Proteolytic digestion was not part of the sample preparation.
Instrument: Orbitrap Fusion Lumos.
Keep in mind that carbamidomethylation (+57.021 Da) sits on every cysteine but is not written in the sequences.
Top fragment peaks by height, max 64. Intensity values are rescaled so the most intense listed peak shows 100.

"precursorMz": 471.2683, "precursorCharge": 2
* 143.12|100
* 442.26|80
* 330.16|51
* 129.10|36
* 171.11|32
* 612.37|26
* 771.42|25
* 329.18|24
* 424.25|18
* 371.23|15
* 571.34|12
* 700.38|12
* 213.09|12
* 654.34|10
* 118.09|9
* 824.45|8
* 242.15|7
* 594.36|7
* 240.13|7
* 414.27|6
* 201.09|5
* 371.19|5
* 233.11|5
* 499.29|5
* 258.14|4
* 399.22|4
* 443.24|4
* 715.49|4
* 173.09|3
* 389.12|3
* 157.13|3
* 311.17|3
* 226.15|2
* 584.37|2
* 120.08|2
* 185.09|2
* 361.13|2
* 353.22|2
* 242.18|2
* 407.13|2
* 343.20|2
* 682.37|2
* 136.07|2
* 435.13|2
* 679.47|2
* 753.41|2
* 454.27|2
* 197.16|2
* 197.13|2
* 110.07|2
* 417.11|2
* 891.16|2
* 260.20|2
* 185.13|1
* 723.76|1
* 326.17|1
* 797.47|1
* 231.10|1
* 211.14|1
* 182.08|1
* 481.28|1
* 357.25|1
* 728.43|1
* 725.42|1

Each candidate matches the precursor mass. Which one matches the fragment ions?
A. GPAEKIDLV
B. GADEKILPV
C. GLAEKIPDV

C fits best. Matched fragment ions of the b and y series: 2 for A, 2 for B and 13 for C.

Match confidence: high, 99%
Ions assigned:
ion	m/z
y1	118.09
y2	233.11
y3	330.16
y4	443.24
y5	571.34
y6	700.38
y7	771.42
b2	171.11
b3	242.15
b4	371.19
b5	499.29
b6	612.37
b8	824.45
y7-H2O	753.41
b5-H2O	481.28
b6-H2O	594.36
a2	143.12
a4	343.20
a6	584.37
internal LA-CO	157.13
internal AE-CO	173.09
internal PD-CO	185.09
internal LA	185.13
internal AE	201.09
internal IP	211.14
internal PD	213.09
internal EK-H2O	240.13
internal KI	242.18
internal EK	258.14
internal AEK-H2O	311.17
internal IPD	326.17
internal AEK	329.18
internal EKI-H2O	353.22
internal EKI	371.23
internal LAEK	442.26
internal KIPD	454.27